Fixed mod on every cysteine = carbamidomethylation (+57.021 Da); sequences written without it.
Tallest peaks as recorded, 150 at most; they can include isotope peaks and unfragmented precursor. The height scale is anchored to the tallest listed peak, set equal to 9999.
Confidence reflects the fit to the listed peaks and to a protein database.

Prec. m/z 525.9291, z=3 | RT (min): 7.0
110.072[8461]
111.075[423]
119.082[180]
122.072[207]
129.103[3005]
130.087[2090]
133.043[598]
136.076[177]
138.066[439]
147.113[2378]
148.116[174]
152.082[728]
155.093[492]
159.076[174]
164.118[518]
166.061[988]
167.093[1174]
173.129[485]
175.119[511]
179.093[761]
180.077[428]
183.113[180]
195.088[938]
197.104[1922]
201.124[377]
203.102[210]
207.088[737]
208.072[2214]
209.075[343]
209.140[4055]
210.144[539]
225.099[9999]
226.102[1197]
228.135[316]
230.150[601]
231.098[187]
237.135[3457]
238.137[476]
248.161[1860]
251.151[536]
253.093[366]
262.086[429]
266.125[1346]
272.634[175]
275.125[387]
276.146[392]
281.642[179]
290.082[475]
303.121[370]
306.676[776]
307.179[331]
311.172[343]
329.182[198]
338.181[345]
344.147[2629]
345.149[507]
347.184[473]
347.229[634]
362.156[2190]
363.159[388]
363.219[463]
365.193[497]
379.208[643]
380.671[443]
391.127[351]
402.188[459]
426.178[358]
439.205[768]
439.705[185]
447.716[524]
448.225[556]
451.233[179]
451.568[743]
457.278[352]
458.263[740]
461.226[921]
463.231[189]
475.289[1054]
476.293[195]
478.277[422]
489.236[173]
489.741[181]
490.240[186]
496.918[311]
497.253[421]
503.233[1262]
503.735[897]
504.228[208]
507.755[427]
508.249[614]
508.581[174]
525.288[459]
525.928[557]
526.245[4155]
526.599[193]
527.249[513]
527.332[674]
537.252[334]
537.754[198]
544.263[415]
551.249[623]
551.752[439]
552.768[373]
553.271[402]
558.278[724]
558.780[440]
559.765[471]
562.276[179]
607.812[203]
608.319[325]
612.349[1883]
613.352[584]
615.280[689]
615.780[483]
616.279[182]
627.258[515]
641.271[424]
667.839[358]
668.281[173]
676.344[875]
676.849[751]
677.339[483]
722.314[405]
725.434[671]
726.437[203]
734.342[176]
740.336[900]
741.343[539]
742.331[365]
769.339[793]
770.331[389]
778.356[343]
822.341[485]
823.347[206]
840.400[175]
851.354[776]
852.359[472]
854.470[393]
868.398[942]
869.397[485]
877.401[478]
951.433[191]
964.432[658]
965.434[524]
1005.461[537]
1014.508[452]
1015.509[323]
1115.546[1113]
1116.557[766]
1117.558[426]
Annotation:
- 147.11: y1
- 248.16: y2
- 347.23: y3
- 475.29: y4
- 612.35: y5
- 306.68: y5++
- 725.43: y6
- 363.22: y6++
- 854.47: y7
- 1014.51: y8
- 507.76: y8++
- 1115.55: y9
- 558.28: y9++
- 607.81: y10++
- 676.34: y11++
- 451.23: y11+++
- 496.92: y12+++
- 225.10: b2
- 362.16: b3
- 461.23: b4
- 562.28: b5
- 281.64: b5++
- 722.31: b6
- 851.35: b7
- 426.18: b7++
- 964.43: b8
- 551.25: b9++
- 615.28: b10++
- 129.10: y1-H2O
- 130.09: y1-NH3
- 230.15: y2-H2O
- 457.28: y4-H2O
- 458.26: y4-NH3
- 667.84: y11-NH3++
- 207.09: b2-H2O
- 344.15: b3-H2O
- 544.26: b5-H2O
- 272.63: b5-H2O++
- 197.10: a2
- 525.93: precursor+++
- 173.13: internal VT-CO
- 183.11: internal VT-H2O
- 201.12: internal VT
- 209.14: internal HV-CO
- 228.14: internal QV
- 237.14: internal HV
- 251.15: internal LH
- 262.09: internal TC
- 266.13: internal HQ
- 275.13: internal HH
- 290.08: internal CE
- 311.17: internal QVT-H2O
- 329.18: internal QVT
- 338.18: internal HVT
- 365.19: internal HQV
- 379.21: internal LHQ
- 391.13: internal TCE
- 478.28: internal LHQV
- 508.25: internal ELHQ
- 110.07: immonium H
- 133.04: immonium C(cam)
- 111.08: immonium H 13C
- 148.12: y1 13C
- 210.14: internal HV-CO 13C
- 226.10: b2 13C
- 238.14: internal HV 13C
- 307.18: y5++ 13C
- 345.15: b3-H2O 13C
- 363.16: b3 13C
- 476.29: y4 13C
- 497.25: y12+++ 13C
- 551.75: b9++ 13C
- 558.78: y9++ 13C
- 613.35: y5 13C
- 615.78: b10++ 13C
- 616.28: b10++ 13C2
- 676.85: y11++ 13C
- 726.44: y6 13C
- 852.36: b7 13C
- 965.43: b8 13C
- 1015.51: y8 13C
- 1116.56: y9 13C
- 1117.56: y9 13C2
Sequence: SHHVTCELHQVTK
Chance of being right: 99%
Other possibilities: none found
Theoretical neutral mass: 1574.7624 Da
Matched intensity: 69%
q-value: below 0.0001
Neutral mass: 1574.765 Da
Residues whose order the peaks leave open: none

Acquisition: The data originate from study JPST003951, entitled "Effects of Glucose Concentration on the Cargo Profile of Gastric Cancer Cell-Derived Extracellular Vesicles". Organism: Mus musculus. Sample details: strain: GAN-KP gastric cancer cells; material: extracellular vesicles from conditioned medium. Digestion was done with trypsin. Instrument: Q Exactive.